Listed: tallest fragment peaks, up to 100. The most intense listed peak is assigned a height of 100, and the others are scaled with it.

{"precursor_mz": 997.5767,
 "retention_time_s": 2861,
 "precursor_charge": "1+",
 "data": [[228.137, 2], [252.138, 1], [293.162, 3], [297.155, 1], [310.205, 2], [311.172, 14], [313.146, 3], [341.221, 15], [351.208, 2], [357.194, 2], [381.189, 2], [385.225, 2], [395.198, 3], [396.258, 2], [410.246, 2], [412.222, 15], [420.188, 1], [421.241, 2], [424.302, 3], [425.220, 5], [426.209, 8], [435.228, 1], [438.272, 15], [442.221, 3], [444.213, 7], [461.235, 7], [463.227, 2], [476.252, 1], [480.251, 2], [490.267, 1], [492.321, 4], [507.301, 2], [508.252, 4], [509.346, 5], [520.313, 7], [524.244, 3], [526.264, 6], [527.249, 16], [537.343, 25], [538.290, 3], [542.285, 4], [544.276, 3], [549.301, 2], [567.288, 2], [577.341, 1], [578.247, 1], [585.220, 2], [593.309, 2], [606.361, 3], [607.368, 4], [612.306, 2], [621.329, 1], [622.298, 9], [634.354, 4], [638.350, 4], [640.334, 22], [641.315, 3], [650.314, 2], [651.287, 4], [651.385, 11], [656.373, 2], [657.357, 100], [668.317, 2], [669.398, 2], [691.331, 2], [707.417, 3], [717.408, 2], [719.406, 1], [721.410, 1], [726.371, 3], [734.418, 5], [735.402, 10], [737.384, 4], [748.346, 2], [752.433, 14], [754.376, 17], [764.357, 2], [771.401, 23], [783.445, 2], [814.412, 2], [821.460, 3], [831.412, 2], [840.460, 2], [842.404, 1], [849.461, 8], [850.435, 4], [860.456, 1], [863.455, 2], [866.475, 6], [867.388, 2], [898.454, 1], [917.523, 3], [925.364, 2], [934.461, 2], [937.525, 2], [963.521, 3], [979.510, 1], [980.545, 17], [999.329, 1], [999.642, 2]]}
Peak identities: {"461.235": "y4", "657.357": "y6 +PV", "771.401": "y7 +N", "341.221": "b3 +ILN", "438.272": "b4 +P", "537.343": "b5 +V", "651.385": "b6 +N", "752.433": "b7 +T", "866.475": "b8 +N", "228.137": "y2-H2O", "444.213": "y4-NH3", "640.334": "y6-NH3", "754.376": "y7-NH3", "421.241": "b4-NH3", "520.313": "b5-NH3", "634.354": "b6-NH3", "734.418": "b7-H2O", "735.402": "b7-NH3", "509.346": "a5", "980.545": "precursor-NH3", "311.172": "internal NPV", "412.222": "internal PVNT", "425.220": "internal NPVN", "526.264": "internal PVNTN"}
Leading candidate: ILNPVNTNL [99%]
Elemental formula: C44H76N12O14; Backbone bonds with an ion: 7 of 8; Organism: Homo sapiens; Measured neutral mass: 996.569 Da; Order not fixed by the main ion series: none

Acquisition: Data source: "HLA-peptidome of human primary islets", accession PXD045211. organism=Homo sapiens. Experimental condition: material: pancreatic islets; clinical group: non-diabetic donor; treatment: none (untreated); extract: HLA class I-bound peptides (W6/32 immunoprecipitation). The spectra come from peptides that were not subjected to protease digestion. Instrument | timsTOF SCP.